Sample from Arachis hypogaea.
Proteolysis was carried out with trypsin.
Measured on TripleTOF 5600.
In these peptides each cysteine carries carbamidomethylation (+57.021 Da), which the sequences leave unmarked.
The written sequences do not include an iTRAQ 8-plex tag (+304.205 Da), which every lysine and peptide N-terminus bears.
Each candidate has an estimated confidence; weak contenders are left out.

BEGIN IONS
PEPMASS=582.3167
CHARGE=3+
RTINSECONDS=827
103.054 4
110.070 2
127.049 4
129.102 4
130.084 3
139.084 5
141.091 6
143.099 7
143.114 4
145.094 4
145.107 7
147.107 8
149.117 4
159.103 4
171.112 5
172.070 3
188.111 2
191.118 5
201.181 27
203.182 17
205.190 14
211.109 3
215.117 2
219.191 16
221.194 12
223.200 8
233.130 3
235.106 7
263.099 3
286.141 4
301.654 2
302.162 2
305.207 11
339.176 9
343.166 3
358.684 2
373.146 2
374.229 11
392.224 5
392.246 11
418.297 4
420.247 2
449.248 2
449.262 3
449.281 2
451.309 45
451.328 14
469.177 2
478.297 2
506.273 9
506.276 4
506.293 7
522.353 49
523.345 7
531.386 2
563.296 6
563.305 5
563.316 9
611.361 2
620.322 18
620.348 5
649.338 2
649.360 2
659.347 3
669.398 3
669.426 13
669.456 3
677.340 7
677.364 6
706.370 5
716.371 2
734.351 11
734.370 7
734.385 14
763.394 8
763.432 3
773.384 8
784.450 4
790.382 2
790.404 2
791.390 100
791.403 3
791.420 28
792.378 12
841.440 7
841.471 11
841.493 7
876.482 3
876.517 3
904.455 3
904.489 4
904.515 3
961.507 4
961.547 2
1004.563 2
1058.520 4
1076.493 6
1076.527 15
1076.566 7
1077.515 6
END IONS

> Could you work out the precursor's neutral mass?
The neutral mass is 1743.928 Da, from (m/z − 1.00728) × 3.

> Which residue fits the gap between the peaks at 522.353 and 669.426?
Between the peaks lies a gap of 147.073, matching phenylalanine (F), for which the residue mass is 147.068.

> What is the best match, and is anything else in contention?
#1 SGGGGGGGLGDFAK (confidence 0.99)

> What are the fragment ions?
451.31  y1
522.35  y2
669.43  y3
784.45  y4
841.47  y5
563.32  y9^2
392.25  b1
449.26  b2
506.29  b3
563.31  b4
620.32  b5
677.36  b6
734.37  b7
791.39  b8
904.49  b9
961.51  b10
1076.53  b11
659.35  b6-H2O
716.37  b7-H2O
773.38  b8-H2O
1058.52  b11-H2O
478.30  a3
649.36  a6
763.39  a8
876.48  a9
171.11  GL internal
172.07  GGG internal
286.14  LGD internal

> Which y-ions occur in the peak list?
y1, y2, y3, y4, y5 and y9.

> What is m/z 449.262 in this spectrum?
Ion: b2. m/z: 449.262. Corresponds to the first 2 residues (SG), charge 1+.

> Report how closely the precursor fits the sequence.
From the calculated m/z, 582.3194, an error of -4.7 ppm follows.

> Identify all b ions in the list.
b1, b2, b3, b4, b5, b6, b7, b8, b9, b10 and b11.